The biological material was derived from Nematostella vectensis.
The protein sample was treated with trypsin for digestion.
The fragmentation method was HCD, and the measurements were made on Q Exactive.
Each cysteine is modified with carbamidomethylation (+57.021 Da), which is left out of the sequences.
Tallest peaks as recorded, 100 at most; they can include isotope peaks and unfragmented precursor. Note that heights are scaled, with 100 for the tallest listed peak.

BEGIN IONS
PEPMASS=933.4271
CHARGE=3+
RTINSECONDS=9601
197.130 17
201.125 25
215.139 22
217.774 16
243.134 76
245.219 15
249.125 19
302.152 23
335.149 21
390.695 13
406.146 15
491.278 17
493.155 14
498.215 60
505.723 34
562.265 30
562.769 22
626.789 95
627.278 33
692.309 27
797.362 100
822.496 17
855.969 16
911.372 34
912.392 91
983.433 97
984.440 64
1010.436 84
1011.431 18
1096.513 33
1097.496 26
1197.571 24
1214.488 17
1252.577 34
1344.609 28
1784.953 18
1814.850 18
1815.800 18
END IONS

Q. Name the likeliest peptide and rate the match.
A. HMQEAGADAVLEMAFTIADGLEYCR
Confidence in the match: very strong, 99%

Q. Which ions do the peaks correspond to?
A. y6 = 797.36, y8 = 983.43, b12²⁺ = 626.79, y7 = 912.39, b10 = 1010.44, internal-LE = 243.13, y8 isotope = 984.44, y3 = 498.22, b12 = 1252.58, b10²⁺ = 505.72, b9 = 911.37, y9 = 1096.51, b11²⁺ = 562.27, b13²⁺ = 692.31, y10 = 1197.57, b11²⁺ isotope = 562.77, internal-TI = 215.14, y2 = 335.15, internal-FT = 249.13, b10 isotope = 1011.43, internal-TI-H2O = 197.13

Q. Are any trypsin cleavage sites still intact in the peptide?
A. None present.

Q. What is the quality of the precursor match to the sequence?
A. The deviation from the calculated m/z of 933.4243 is +3.0 ppm.

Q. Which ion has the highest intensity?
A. Peak m/z 797.362 -> y6: the last 6 residues (GLEYCR), charge 1+.